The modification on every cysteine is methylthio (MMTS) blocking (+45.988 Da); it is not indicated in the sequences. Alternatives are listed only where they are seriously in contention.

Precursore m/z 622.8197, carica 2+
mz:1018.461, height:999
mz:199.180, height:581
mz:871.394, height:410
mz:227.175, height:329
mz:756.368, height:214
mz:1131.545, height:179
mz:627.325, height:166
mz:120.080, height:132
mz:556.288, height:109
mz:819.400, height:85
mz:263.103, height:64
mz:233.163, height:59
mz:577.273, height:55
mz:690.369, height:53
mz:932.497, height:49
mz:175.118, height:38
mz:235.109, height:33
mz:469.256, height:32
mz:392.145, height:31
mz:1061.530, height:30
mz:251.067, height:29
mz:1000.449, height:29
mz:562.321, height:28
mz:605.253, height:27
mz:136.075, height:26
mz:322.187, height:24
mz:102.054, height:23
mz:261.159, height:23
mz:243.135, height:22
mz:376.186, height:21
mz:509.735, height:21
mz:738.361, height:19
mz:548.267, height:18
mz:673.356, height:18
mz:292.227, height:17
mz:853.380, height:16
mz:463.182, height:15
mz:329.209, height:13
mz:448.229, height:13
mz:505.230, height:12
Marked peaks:
* 102.054 = immonium E
* 120.080 = immonium F
* 175.118 = y1
* 199.180 = a2
* 227.175 = b2
* 233.163 = int(LF-CO)
* 235.109 = int(SF)
* 261.159 = int(LF)
* 263.103 = int(FD)
* 322.187 = y2
* 376.186 = int(LFD)
* 392.145 = int(FDE)
* 463.182 = int(FDEA)
* 469.256 = y3
* 505.230 = int(LFDE)
* 509.735 = y8++
* 556.288 = y4
* 627.325 = y5
* 738.361 = y6-H2O
* 756.368 = y6
* 853.380 = y7-H2O
* 871.394 = y7
* 1000.449 = y8-H2O
* 1018.461 = y8
* 1131.545 = y9
Peptide: ILFDEASFFR
Posterior probability: 99%
Intensity explained: 88%; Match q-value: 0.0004; Species: Heligmosomoides polygyrus; Neutral mass: 1243.625 Da; Cleavage: one end was not made by the enzyme; Order not shown by the fragments: none

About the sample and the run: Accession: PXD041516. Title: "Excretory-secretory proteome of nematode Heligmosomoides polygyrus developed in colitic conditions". organism=Heligmosomoides polygyrus bakeri. Proteins were digested with trypsin. What were the spectra measured on? LTQ Orbitrap Elite.